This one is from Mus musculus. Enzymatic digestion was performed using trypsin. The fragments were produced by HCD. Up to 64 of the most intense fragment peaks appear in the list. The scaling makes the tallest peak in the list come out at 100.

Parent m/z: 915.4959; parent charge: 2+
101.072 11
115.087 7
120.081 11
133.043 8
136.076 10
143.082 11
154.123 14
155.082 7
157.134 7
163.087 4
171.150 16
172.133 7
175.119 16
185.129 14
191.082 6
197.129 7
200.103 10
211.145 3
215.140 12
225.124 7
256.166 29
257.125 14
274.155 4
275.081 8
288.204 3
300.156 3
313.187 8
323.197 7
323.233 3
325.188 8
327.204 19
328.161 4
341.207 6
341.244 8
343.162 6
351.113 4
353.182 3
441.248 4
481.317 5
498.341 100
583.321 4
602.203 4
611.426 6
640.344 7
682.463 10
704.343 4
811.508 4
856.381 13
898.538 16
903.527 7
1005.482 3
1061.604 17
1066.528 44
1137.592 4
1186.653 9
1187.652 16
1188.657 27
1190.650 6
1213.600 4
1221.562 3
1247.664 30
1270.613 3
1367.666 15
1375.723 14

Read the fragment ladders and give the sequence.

From precursor m/z 915.4959 and charge 2+, the neutral mass comes to 1828.977 Da.

y ladder (C-terminus first), start = water + proton (19.018):
y1 175.119: +156.101 = R
y2 288.204: +113.085 = L/I
y4 498.341: +210.137 = tentatively L/I + P, order unknown
y5 611.426: +113.085 = L/I
y6 682.463: +71.037 = A
y7 811.508: +129.045 = E
y8 898.538: +87.030 = S
y9 1061.604: +163.066 = Y
y10 1190.650: +129.046 = E
y11 1247.664: +57.014 = G
y12 1375.723: +128.059 = Q
End of the y ladder to MH+: 454.26 = a gap, left open

For the b series, read from the N-terminus and start from a proton (1.007):
b ion 143.082: +142.075 = tentatively A + A
b ion 256.166: +113.084 = L/I
b ion 327.204: +71.038 = A
b ion 583.321: +256.117 = tentatively Q + Q
b ion 640.344: +57.023 = G

From b 327.204, y 1375.723 and the neutral mass: 128.06 = Q

What the steps support is <142.075>LAQQGEYSEAL<210.137>LR; they leave the rest open. Any L could be I.

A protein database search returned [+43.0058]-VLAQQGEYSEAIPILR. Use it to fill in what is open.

142.075: [+43.0058]-V, 142.074 by calculation
210.137: PI, 210.137 by calculation
Peptide mass: 1828.968 Da (calculated).

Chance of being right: 0.90
Peak assignments: 498.341 is y4 | 1247.664 is y11 | 256.166 is b2 | 327.204 is b3 | 1061.604 is y9 | 898.538 is y8 | 175.119 is y1 | 257.125 is int QQ | 185.129 is int LA | 1375.723 is y12 | 143.082 is b1 | 101.072 is Imm-Q | 200.103 is int AQ | 682.463 is y6 | 136.076 is Imm-Y | 313.187 is int LAQ | 157.134 is int LA-CO | 115.087 is a1 | 640.344 is b6 | 1190.650 is y10 | 611.426 is y5 | 481.317 is y4-NH3 | 328.161 is int AQQ | 811.508 is y7 | 441.248 is int LAQQ | 583.321 is b5 | 288.204 is y2 | 211.145 is int IP